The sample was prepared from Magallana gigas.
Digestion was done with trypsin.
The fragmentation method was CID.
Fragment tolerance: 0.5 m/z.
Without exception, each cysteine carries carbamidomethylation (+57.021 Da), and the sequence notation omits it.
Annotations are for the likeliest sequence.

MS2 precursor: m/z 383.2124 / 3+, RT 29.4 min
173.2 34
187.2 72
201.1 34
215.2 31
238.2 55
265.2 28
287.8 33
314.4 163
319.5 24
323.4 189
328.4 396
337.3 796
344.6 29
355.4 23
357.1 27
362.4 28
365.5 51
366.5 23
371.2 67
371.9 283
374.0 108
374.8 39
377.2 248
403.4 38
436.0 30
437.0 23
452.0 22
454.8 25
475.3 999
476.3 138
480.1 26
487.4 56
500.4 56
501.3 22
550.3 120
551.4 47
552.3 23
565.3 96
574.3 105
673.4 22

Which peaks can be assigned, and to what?
b6-H2O++ 328.4
b6++ 337.3
b7-H2O++ 371.9
prec-H2O+++ 377.2
y4 475.3
y4 isotope 476.3
y5 or b5 574.3
b6 673.4

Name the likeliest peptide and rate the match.
#1 KFPNSVSNVR - fairly confident

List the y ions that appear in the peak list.
y4.

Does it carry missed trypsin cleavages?
1 missed: after K1.

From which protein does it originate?
(S)-3-amino-2-methylpropionate transaminase (CGI_10025808, K1QXS3), residues 367 to 376; the same sequence is also encoded elsewhere (other genes: 1).